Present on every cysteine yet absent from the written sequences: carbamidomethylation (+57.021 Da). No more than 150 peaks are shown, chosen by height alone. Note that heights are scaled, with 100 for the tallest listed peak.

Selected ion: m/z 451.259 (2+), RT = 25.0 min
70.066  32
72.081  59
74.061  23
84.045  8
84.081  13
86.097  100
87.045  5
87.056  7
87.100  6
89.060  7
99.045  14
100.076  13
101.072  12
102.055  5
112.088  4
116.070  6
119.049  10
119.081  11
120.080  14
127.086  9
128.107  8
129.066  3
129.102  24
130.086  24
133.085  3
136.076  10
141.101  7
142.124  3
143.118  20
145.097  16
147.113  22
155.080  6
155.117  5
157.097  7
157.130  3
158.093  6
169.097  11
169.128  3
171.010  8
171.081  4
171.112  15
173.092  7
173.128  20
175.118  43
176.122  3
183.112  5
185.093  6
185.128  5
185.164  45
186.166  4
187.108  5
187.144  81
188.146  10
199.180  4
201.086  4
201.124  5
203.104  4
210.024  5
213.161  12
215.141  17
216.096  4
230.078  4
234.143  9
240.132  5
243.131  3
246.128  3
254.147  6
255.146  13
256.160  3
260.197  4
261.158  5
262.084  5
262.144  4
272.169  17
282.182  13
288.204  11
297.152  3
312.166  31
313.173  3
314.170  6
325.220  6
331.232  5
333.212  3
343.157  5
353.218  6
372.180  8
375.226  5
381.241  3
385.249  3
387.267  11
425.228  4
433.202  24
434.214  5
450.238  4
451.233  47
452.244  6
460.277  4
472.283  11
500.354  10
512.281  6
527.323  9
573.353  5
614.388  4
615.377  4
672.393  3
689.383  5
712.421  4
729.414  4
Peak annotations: [(175.118, "y1+"), (288.204, "y2+"), (387.267, "y3+"), (500.354, "y4+"), (615.377, "y5+"), (729.414, "y6+"), (173.092, "b2+"), (158.093, "y1-NH3+"), (155.080, "b2-H2O+"), (145.097, "a2+"), (72.081, "immonium V"), (74.061, "immonium T"), (86.097, "immonium L/I"), (87.056, "immonium N"), (112.088, "immonium R-NH3"), (87.100, "immonium L/I iso1"), (176.122, "y1+ iso1")]
Assignment: ATNDLVLR
Probability: 0.99
Matched intensity: 26%
Protein's organism: Mus musculus
Neutral mass: 900.503 Da
Order not shown by the fragments: A1-T2

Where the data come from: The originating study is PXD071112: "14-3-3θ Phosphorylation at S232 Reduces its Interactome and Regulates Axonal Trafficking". Organism: Mus musculus. Sample details: material: cerebral cortex; genotype: 14-3-3θ S232A knock-in; sex: female; time: 3 months of age; extract: anti-14-3-3θ immunoprecipitation. The peptides come from proteins digested with trypsin. Note that the data were acquired on LTQ Orbitrap Velos with HCD fragmentation.